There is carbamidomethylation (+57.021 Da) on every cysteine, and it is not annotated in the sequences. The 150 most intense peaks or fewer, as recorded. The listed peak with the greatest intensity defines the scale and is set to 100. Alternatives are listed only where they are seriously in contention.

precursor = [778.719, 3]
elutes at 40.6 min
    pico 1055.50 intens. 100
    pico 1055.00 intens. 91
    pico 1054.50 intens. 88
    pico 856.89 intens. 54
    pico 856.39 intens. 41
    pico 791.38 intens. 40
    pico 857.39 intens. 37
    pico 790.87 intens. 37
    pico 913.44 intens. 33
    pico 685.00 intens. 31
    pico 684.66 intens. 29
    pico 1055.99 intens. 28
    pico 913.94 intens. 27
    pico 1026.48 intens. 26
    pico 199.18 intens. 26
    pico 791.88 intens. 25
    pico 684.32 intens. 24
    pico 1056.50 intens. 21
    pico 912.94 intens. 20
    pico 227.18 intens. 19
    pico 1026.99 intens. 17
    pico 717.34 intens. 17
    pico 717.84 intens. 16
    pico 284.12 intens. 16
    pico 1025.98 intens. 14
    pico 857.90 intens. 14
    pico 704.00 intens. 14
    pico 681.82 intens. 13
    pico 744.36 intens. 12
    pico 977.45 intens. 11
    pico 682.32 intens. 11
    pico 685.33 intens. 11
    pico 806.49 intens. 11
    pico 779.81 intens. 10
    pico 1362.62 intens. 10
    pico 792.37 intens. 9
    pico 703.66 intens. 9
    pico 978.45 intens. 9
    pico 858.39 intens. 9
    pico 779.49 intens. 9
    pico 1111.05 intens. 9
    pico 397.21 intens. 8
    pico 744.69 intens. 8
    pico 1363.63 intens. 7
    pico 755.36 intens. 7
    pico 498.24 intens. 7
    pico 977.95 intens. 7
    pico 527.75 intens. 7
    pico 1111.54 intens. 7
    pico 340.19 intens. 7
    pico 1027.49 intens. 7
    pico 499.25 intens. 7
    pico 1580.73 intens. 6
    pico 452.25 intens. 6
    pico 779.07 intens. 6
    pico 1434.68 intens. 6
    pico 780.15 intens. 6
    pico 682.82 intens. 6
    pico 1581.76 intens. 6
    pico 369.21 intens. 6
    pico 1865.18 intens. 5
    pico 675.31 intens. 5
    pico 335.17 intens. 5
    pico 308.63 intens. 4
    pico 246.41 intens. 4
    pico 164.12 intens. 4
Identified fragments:
* 335.17 = y3 +GMK
* 498.24 = y4 +Y
* 684.32 = y5 +W
* 755.36 = y6 +A
* 856.39 = y7 +T
* 1054.50 = y9 +PT
* 527.75 = y9++
* 1362.62 = y13
* 681.82 = y13++
* 717.34 = y14++ +A
* 1580.73 = y15 +F
* 790.87 = y15++
* 912.94 = y17++ +LM
* 977.45 = y18++ +Q(+0.98)
* 1025.98 = y19++ +P
* 1111.05 = y21++ +LG
* 227.18 = b2 +LL
* 199.18 = a2
* 284.12 = internal-GPQ(+0.98)
* 340.19 = internal-PQ(+0.98)L
* 397.21 = internal-LGPQ(+0.98)
* 682.32 = y13++ isotope
* 682.82 = y13++ 2nd isotope
* 685.33 = y5 isotope
* 717.84 = y14++ isotope
* 791.38 = y15++ isotope
* 791.88 = y15++ 2nd isotope
* 792.37 = y15++ 3rd isotope
* 857.39 = y7 isotope
* 858.39 = y7 2nd isotope
* 913.44 = y17++ isotope
* 913.94 = y17++ 2nd isotope
* 977.95 = y18++ isotope
* 978.45 = y18++ 2nd isotope
* 1026.48 = y19++ isotope
* 1026.99 = y19++ 2nd isotope
* 1027.49 = y19++ 3rd isotope
* 1055.50 = y9 isotope
* 1056.50 = y9 2nd isotope
* 1363.63 = y13 isotope
Putative IDs: {"LLGPQ(+0.98)LMFAGGGHPTTAWYGMK": "98%"}
Calculated mass: 2333.1337 Da
Explained intensity: 67%
Cleavages seen: 14 of 21
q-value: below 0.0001
Protein match: Prolipoprotein diacylglyceryl transferase (lgt, A0A0D8FWM8)
Location: 135-156
Order not fixed by the main ion series: L6-M7, G10-H13, P14-T15, G20-K22

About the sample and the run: The sample was obtained from Ferrimicrobium acidiphilum DSM 19497. Protease used: trypsin. Instrument and fragmentation method: Orbitrap Fusion, HCD.